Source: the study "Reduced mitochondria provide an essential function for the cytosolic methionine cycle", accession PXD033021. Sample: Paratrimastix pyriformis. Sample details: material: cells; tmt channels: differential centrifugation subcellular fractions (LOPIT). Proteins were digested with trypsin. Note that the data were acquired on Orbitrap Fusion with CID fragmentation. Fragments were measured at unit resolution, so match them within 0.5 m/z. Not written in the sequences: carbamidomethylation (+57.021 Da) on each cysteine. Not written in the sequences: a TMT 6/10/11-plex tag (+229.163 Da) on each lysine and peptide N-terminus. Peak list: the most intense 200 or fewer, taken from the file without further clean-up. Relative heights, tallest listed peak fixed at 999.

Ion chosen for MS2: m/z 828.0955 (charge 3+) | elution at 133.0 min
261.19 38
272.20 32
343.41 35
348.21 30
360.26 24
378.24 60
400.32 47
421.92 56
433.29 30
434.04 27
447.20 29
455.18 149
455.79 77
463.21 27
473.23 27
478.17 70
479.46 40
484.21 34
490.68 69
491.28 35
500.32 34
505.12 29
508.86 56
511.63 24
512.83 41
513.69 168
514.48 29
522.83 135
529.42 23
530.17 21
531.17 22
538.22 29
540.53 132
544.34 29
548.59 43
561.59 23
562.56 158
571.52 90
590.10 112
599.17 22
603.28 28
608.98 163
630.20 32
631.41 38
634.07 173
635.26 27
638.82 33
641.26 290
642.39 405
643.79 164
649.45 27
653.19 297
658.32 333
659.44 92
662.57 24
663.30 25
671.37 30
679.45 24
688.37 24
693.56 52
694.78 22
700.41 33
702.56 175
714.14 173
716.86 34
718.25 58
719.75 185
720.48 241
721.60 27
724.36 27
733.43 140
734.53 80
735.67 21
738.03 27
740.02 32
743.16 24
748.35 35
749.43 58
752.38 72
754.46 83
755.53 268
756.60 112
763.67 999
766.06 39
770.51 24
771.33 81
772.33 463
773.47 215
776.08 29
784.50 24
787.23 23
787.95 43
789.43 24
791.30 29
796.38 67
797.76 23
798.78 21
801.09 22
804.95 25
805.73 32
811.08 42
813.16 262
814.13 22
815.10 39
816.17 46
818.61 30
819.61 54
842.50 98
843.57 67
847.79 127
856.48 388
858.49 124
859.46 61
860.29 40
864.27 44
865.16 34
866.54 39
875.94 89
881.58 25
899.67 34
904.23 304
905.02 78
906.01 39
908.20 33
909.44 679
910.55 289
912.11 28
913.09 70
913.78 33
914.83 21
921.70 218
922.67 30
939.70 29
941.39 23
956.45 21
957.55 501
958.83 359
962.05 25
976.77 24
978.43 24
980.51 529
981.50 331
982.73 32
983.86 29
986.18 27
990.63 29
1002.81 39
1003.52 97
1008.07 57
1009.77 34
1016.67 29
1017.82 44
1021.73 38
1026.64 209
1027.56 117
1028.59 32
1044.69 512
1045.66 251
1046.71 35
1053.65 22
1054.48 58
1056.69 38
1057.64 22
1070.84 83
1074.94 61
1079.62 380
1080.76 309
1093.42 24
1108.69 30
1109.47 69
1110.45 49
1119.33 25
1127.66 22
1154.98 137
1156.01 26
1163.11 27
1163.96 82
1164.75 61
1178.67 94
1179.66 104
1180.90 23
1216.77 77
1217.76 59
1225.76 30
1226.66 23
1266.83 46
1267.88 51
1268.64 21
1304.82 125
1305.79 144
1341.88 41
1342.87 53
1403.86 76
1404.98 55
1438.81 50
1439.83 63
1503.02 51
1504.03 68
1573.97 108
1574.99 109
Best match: LGIEISDSPYVVAHMYTMAR
Probability: 99%
Modified residues: only the fixed ones | Order not shown by the fragments: I3-E4, T17-A19
Peak assignments: 641.26: y5 | 772.33: y6 | 909.44: y7 | 455.18: y7^2 | 980.51: y8 | 1079.62: y9 | 540.53: y9^2 | 1178.67: y10 | 590.10: y10^2 | 1438.81: y12 | 719.75: y12^2 | 763.67: y13^2 | 1070.84: y19^2 | 714.14: y19^3 | 400.32: b2 | 642.39: b4 | 755.53: b5 | 842.50: b6 | 957.55: b7 | 1044.69: b8 | 522.83: b8^2 | 571.52: b9^2 | 1304.82: b10 | 653.19: b10^2 | 1403.86: b11 | 702.56: b11^2 | 1573.97: b13 | 921.70: b15^2 | 1003.52: b16^2 | 1154.98: b19^2 | 1026.64: b8-H2O | 754.46: y13-H2O^2 or y6-H2O | 756.60: b5 isotope | 773.47: y6 isotope | 843.57: b6 isotope | 910.55: y7 isotope | 981.50: y8 isotope | 1027.56: b8-H2O isotope | 1045.66: b8 isotope | 1080.76: y9 isotope | 1404.98: b11 isotope | 1574.99: b13 isotope